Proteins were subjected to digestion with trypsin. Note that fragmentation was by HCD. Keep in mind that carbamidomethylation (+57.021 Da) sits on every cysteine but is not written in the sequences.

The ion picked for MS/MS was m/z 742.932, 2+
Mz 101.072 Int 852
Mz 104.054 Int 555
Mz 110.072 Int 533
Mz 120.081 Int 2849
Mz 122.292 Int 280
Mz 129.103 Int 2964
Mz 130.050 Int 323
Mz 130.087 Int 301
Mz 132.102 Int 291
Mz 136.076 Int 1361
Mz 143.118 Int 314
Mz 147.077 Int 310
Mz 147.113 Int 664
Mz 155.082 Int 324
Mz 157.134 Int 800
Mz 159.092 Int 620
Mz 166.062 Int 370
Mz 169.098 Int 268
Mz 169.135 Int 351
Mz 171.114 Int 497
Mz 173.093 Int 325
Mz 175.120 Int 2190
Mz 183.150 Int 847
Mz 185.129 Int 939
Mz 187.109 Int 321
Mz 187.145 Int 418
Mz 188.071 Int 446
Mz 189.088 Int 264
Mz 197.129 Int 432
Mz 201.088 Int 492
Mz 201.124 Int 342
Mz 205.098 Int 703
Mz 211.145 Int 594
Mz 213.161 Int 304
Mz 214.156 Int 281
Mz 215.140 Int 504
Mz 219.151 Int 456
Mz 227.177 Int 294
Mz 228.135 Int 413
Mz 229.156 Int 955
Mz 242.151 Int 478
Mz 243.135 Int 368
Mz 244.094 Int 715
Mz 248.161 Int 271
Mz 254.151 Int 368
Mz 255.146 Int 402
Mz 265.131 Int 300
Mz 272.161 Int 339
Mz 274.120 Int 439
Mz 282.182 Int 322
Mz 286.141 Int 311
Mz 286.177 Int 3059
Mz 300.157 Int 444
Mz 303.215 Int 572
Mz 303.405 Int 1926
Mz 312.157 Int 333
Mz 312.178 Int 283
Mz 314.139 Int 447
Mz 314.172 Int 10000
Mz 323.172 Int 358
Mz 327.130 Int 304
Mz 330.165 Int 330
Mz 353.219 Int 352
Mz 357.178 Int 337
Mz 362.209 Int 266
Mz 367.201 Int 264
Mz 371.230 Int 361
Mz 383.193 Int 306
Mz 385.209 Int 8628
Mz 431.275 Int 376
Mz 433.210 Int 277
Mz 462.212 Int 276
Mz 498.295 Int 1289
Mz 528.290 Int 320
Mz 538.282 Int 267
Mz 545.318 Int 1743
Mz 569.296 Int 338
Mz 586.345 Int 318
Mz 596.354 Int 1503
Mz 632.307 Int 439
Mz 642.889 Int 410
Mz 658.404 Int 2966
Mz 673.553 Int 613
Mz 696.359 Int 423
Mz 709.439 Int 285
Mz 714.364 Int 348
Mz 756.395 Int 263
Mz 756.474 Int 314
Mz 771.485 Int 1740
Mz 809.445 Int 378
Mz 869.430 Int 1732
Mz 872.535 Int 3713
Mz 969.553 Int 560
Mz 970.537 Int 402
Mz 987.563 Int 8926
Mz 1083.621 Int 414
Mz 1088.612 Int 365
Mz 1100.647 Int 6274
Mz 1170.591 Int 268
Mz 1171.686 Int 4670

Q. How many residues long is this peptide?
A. The peptide is 13 residues long.

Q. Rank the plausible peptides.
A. (fo)-TALAIDTIINQKR
Match probability: 90%

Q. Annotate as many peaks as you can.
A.
314.17 → b3
987.56 → y8
385.21 → b4
1100.65 → y9
1171.69 → y10
872.54 → y7
286.18 → a3
658.40 → y5
175.12 → y1
545.32 → y4
771.49 → y6
498.30 → b5
185.13 → internal AL
101.07 → imm(Q)
157.13 → internal AL-CO
303.22 → y2
969.55 → y8-H2O
215.14 → internal TI
201.09 → b2
300.16 → internal AID
197.13 → internal TI-H2O
696.36 → b7-H2O
187.15 → internal TI-CO
1083.62 → y9-NH3
228.14 → internal IN
642.89 → y11^2
970.54 → y8-NH3
809.45 → b8-H2O
431.28 → y3
714.36 → b7
312.16 → internal IDT-H2O
330.17 → internal IDT
173.09 → a2
130.05 → b1
528.29 → y4-NH3
586.35 → y10^2
227.18 → internal II
367.20 → b4-H2O

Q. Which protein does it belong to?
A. ATP synthase subunit alpha, mitochondrial (blw, P35381), residues 218 to 230.

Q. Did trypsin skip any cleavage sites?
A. 1; cleavage was missed after K12.

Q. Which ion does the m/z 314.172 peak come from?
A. Assignment for m/z 314.172: b3, i.e. the first 3 residues (TAL), charge 1+.